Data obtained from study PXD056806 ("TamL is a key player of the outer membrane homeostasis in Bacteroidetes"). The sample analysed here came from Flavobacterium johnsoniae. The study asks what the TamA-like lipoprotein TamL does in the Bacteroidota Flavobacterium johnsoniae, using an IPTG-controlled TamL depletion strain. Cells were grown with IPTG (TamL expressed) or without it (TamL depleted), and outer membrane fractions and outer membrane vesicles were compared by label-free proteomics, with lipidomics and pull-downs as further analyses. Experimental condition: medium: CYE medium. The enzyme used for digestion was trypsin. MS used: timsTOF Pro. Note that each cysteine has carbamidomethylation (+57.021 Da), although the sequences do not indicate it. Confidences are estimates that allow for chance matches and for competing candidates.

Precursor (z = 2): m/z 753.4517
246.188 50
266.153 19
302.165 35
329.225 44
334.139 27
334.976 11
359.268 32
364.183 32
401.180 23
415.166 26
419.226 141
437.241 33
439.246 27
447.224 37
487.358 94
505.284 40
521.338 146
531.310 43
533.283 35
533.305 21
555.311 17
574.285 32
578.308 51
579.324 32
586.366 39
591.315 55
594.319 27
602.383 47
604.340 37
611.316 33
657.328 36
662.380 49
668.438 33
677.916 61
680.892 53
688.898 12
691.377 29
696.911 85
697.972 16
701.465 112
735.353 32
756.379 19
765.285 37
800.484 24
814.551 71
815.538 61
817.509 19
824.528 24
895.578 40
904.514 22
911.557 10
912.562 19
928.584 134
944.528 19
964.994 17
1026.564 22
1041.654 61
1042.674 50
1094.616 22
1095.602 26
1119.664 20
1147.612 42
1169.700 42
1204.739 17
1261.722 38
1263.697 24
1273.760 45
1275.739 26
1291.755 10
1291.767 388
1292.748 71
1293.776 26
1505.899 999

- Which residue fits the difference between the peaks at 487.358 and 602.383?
  A difference of 115.025 is observed; it matches aspartate (D), residue mass 115.027.

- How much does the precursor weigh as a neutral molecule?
  Subtract 1.00728 from the m/z and multiply the result by 2: 1504.889 Da.

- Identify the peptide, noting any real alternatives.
  ITSYLNLVDKIVK
How sure: 99%
Other candidates: none close

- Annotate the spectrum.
  1505.899 precursor
1291.767 y11
521.338 y9²⁺
928.584 y8
701.465 y6
487.358 y4
696.911 y12²⁺
814.551 y7
1041.654 y9
578.308 b5
602.383 y5
1273.760 y11-H2O
447.224 b4-H2O
359.268 y3
904.514 b8
1204.739 y10
911.557 y8-NH3

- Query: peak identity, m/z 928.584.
  The peak at m/z 928.584 is assigned to y8, which represents the last 8 residues (NLVDKIVK), charge 1+.

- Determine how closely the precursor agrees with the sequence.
  That is an error of +1.6 ppm, since the calculated m/z is 753.4505.

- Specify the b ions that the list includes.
  b5 and b8.